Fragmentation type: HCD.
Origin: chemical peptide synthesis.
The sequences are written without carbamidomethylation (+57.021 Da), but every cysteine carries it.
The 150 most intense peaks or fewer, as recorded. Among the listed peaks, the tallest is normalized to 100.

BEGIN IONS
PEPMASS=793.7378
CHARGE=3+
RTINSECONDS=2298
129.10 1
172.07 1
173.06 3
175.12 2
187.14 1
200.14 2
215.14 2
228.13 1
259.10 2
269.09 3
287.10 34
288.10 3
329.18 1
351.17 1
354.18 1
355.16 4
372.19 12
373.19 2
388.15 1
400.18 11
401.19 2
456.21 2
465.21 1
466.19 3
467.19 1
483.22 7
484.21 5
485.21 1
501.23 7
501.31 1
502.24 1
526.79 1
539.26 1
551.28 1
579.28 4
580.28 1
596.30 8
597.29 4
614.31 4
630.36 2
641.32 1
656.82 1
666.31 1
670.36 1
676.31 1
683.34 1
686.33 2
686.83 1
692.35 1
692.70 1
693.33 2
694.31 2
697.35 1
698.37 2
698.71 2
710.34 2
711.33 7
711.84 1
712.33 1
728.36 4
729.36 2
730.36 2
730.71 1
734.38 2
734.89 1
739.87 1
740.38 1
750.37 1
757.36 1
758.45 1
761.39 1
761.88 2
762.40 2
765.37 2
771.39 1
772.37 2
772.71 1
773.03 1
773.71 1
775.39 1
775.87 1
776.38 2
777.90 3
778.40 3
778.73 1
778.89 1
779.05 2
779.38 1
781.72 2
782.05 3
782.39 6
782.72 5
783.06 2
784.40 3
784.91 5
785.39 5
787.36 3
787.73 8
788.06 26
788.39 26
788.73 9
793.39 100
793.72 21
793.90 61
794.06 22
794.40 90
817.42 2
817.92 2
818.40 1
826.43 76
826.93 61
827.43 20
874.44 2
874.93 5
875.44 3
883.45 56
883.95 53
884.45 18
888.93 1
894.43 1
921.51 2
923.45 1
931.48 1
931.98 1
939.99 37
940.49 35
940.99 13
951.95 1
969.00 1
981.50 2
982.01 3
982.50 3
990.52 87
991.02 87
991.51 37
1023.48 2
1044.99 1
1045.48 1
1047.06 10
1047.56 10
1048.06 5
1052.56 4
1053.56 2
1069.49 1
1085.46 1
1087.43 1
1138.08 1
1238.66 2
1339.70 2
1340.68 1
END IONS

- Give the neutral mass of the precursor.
  Mass (neutral) 2378.192 Da, computed as (m/z − 1.00728) × 3.

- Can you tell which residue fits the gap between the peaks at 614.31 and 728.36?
  Observed 114.05, residue mass 114.04, matched to asparagine (N).

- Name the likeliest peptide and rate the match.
  1. DGNITLNPSQTSVMYKENLVR - 99%

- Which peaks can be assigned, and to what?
  172.07 is internal-GN | 173.06 is b2 | 175.12 is y1 | 187.14 is internal-IT-28 | 200.14 is internal-NI-28 | 215.14 is internal-IT | 228.13 is internal-NI | 259.10 is a3 | 269.09 is b3-18 | 287.10 is b3 | 288.10 is b3 iso1 | 329.18 is internal-NIT | 372.19 is a4 | 373.19 is a4 iso1 | 400.18 is b4 | 401.19 is b4 iso1 | 483.22 is b5-18 | 484.21 is b5-17 | 485.21 is b5-17 iso1 | 501.23 is b5 | 501.31 is y4 | 502.24 is b5 iso1 | 526.79 is y8(2+) | 596.30 is b6-18 | 597.29 is b6-17 | 614.31 is b6 | 630.36 is y5 | 670.36 is y11(2+) | 698.37 is y18(3+) | 698.71 is y18(3+) iso1 | 710.34 is b7-18 | 711.33 is b7-17 | 712.33 is b7-17 iso1 | 728.36 is b7 | 729.36 is b7 iso1 | 734.38 is y12(2+) | 734.89 is y12(2+) iso1 | 758.45 is y6 | 777.90 is y13(2+) | 778.40 is y13(2+) iso1 | 787.73 is precursor-18(3+) | 788.06 is precursor-17(3+) | 788.39 is precursor-17(3+) iso1 | 788.73 is precursor-17(3+) iso2 | 817.42 is y14-18(2+) | 817.92 is y14-18(2+) iso1 | 826.43 is y14(2+) | 826.93 is y14(2+) iso1 | 827.43 is y14(2+) iso2 | 874.44 is y15-18(2+) | 874.93 is y15-17(2+) | 875.44 is y15-17(2+) iso1 | 883.45 is y15(2+) | 883.95 is y15(2+) iso1 | 884.45 is y15(2+) iso2 | 894.43 is b9-18 | 921.51 is y7 | 931.48 is y16-17(2+) | 931.98 is y16-17(2+) iso1 | 939.99 is y16(2+) | 940.49 is y16(2+) iso1 | 940.99 is y16(2+) iso2 | 981.50 is y17-18(2+) | 982.01 is y17-17(2+) | 982.50 is y17-17(2+) iso1 | 990.52 is y17(2+) | 991.02 is y17(2+) iso1 | 991.51 is y17(2+) iso2 | 1023.48 is b10-17 | 1044.99 is b19-17(2+) | 1047.06 is y18(2+) | 1047.56 is y18(2+) iso1 | 1048.06 is y18(2+) iso2 | 1052.56 is y8 | 1238.66 is y10 | 1339.70 is y11